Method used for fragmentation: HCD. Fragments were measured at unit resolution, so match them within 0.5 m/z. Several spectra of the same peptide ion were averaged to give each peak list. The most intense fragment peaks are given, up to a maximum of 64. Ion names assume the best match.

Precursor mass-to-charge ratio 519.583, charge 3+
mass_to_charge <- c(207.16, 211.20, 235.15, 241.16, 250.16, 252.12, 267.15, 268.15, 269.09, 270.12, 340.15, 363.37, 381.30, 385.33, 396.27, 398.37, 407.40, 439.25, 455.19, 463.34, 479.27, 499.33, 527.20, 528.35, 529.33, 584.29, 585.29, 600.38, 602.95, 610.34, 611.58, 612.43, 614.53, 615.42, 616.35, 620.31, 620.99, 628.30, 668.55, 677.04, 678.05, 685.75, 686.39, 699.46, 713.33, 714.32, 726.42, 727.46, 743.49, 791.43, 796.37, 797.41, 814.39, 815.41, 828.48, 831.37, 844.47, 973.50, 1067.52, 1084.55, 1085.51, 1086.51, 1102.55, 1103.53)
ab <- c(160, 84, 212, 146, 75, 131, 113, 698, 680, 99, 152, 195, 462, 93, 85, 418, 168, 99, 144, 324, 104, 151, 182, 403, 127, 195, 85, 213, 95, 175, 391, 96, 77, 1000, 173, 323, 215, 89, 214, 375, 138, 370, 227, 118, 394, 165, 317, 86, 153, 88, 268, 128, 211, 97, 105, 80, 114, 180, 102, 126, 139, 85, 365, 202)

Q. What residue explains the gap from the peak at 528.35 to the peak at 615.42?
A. The residue mass of serine (S) is 87.03, which matches the gap of 87.07.

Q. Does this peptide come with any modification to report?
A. Yes, record a heavy SILAC label on L11.

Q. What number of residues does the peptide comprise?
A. 13 residues.

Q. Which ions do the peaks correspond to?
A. {"381.30": "y3", "528.35": "y4", "615.42": "y5", "743.49": "y6", "844.47": "y7", "973.50": "y8", "1102.55": "y9", "620.31": "y10++", "685.75": "y11++", "455.19": "b4", "584.29": "b5", "713.33": "b6", "814.39": "b7", "1084.55": "y9-H2O", "1085.51": "y9-NH3", "677.04": "y11-H2O++", "796.37": "b7-H2O", "726.42": "y12-H2O++ or y6-NH3", "529.33": "y4 13C", "585.29": "b5 13C", "616.35": "y5 13C", "714.32": "b6 13C", "797.41": "b7-H2O 13C", "815.41": "b7 13C", "1086.51": "y9-NH3 13C", "1103.53": "y9 13C"}

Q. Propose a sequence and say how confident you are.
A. {"SVMHEETQSFL[+6.0201]DK": 0.99}

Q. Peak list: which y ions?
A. y3, y4, y5, y6, y7, y8, y9, y10 and y11.

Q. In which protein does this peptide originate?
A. Universal stress protein C (uspC, P46888), residues 59 to 71.

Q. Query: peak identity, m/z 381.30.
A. The identity of the m/z 381.30 peak is y3: the last 3 residues (LDK), charge 1+.

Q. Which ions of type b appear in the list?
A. b4, b5, b6 and b7.